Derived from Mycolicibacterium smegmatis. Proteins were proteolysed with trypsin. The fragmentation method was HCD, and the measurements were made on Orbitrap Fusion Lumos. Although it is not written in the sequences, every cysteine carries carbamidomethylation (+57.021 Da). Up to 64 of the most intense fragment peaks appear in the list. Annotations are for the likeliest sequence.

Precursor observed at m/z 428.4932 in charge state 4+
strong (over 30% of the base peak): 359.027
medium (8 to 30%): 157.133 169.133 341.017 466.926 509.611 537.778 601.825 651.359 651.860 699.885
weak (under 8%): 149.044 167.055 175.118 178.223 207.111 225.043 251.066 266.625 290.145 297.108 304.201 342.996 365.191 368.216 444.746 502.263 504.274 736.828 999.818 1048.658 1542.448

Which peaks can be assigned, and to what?
175.118 (y1 +R); 504.274 (y4 +VTE); 444.746 (y7²⁺ +RLD); 502.263 (y8²⁺ +D); 537.778 (y9²⁺ +A); 601.825 (y10²⁺ +K); 651.359 (y11²⁺ +V); 699.885 (y12²⁺ +P); 466.926 (y12³⁺); 509.611 (y14³⁺ +GA); 157.133 (a2); 651.860 (y11²⁺ iso1)

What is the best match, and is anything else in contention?
#1 AIGAPVKADRLDVTER, probability 99%

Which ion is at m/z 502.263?
The signal at m/z 502.263 is annotated y8²⁺: the last 8 residues (DRLDVTER), charge 2+.

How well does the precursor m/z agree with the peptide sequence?
Since the calculated m/z is 428.4929, the error works out to +0.7 ppm.

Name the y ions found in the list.
y1, y4, y7, y8, y9, y10, y11, y12 and y14.